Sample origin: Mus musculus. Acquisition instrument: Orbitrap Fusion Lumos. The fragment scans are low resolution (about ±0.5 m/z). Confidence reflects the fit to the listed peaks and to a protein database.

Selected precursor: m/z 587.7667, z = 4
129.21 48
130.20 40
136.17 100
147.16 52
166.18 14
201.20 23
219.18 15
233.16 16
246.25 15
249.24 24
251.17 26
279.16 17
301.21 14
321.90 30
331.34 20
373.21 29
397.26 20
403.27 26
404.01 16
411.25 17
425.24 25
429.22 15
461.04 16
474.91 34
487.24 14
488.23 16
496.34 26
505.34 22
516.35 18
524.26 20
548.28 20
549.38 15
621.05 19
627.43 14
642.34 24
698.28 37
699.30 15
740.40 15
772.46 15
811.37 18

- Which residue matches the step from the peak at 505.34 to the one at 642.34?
  For a gap of 137.00, the match is histidine (H), with residue mass 137.06.

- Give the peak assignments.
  [(147.16, "y1"), (246.25, "y2"), (505.34, "y4"), (642.34, "y5"), (321.90, "y5++"), (403.27, "y6++"), (627.43, "y10++"), (425.24, "b4"), (496.34, "b5"), (698.28, "b7"), (811.37, "b8"), (474.91, "b9++"), (548.28, "b10++"), (772.46, "b14++"), (129.21, "y1-H2O"), (397.26, "a4 or b8-H2O++"), (136.17, "Y immonium"), (699.30, "b7 iso1")]

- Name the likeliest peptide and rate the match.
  {"ASEHASDIHM(ox)VSFDYHQMVK": "very high"}

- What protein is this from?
  Synaptojanin-1 (Synj1, Q8CHC4), residues 321 to 340.